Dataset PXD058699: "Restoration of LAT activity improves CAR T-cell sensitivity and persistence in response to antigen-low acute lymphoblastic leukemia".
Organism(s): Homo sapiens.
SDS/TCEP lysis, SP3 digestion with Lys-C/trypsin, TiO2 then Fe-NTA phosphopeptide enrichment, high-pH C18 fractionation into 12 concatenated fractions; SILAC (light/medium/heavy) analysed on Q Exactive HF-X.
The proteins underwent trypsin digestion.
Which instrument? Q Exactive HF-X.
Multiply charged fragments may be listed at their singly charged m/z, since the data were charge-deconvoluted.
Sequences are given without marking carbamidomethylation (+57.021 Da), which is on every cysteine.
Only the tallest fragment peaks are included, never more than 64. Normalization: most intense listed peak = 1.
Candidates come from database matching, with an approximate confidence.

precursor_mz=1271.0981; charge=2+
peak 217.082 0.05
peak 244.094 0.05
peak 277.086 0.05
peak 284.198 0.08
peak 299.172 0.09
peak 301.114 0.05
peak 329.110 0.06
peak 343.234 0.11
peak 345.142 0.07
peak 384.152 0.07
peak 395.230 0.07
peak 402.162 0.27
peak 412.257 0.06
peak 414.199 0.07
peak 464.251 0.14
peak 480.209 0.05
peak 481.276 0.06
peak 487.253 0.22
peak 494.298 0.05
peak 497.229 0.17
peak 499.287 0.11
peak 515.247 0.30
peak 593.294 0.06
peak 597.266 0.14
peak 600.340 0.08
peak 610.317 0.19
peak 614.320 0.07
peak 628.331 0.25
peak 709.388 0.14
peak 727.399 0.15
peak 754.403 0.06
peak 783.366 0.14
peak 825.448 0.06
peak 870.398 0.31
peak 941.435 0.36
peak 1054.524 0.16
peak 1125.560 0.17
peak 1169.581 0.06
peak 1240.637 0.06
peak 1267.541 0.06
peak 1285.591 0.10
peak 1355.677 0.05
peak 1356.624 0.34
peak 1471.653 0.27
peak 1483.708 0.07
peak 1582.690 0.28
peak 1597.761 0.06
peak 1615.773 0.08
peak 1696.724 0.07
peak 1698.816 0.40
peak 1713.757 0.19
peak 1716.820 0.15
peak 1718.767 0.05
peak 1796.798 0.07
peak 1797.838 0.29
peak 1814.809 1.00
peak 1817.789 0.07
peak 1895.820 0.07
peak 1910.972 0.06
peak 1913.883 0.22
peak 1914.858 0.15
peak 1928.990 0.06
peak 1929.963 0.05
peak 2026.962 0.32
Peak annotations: 343.23 y3 +PVK, 597.27 y5 +SS[+79.9663], 783.37 y7 +SV, 870.40 y8 +S, 941.44 y9 +A, 1054.52 y10 +L, 1125.56 y11 +A, 1285.59 y12 +C, 1356.62 y13 +A, 1471.65 y14 +D, 1713.76 y16 +NQ, 1814.81 y17 +T, 1913.88 y18 +V, 2026.96 y19 +L, 217.08 b2 +TD, 345.14 b3 +Q, 402.16 b4 +G, 515.25 b5 +I, 628.33 b6 +L, 727.40 b7 +V, 412.26 y4-H3PO4, 499.29 y5-H3PO4, 1582.69 y15-NH3, 1615.77 y16-H3PO4, 1696.72 y16-NH3, 1716.82 y17-H3PO4, 1796.80 y17-H2O, 1928.99 y19-H3PO4, 384.15 b4-H2O, 610.32 b6-H2O, 709.39 b7-H2O, 487.25 a5, 600.34 a6, 244.09 internal DQ, 284.20 internal GIL, 299.17 internal QGI, 301.11 internal DQG, 414.20 internal DQGI
Call: TDQGILVTNQDACALASSVSS[+79.9663]PVK 90% / TDQGILVTNQDACALASSVS[+79.9663]SPVK 5%
The doubt is over which residue is modified.
Matched intensity: 74%
Backbone bonds with an ion: 17 of 23
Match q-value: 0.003
Protein's organism: Homo sapiens
Neutral mass: 2540.182 Da